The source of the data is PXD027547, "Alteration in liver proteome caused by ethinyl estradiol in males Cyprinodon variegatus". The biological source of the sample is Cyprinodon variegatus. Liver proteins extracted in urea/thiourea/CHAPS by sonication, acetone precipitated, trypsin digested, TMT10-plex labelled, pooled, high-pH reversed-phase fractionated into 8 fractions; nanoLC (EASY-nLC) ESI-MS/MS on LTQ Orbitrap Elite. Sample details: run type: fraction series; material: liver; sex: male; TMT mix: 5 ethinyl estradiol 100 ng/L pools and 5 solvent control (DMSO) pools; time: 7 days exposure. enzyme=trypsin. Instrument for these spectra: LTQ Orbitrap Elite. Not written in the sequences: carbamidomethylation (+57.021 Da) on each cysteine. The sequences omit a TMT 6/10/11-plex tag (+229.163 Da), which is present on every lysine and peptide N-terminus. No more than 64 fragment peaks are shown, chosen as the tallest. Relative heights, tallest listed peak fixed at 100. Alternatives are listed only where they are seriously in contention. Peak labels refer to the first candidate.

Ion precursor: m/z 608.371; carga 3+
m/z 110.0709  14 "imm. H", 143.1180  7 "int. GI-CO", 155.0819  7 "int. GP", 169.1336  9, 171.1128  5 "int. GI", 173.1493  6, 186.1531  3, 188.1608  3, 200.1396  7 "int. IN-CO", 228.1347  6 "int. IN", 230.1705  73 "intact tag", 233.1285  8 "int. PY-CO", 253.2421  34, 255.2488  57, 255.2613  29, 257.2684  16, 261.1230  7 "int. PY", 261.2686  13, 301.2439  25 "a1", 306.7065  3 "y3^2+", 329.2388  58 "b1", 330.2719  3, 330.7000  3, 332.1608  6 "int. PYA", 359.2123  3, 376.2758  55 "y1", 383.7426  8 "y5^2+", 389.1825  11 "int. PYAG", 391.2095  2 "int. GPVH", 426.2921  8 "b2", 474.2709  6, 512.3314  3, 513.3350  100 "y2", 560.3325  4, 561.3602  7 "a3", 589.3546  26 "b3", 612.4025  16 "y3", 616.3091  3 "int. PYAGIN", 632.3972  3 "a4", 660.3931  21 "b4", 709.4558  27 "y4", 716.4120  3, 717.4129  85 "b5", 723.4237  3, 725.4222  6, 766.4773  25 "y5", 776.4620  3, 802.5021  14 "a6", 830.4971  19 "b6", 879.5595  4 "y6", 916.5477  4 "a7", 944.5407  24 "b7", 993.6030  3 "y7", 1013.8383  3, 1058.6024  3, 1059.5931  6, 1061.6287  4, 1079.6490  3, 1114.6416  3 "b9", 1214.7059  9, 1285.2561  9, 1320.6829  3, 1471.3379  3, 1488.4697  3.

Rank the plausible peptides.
{"VPYAGINIGPVHK": 0.99}

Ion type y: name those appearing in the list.
y1, y2, y3, y4, y5, y6 and y7.

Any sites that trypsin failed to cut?
No site was missed.

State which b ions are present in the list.
b1, b2, b3, b4, b5, b6, b7 and b9.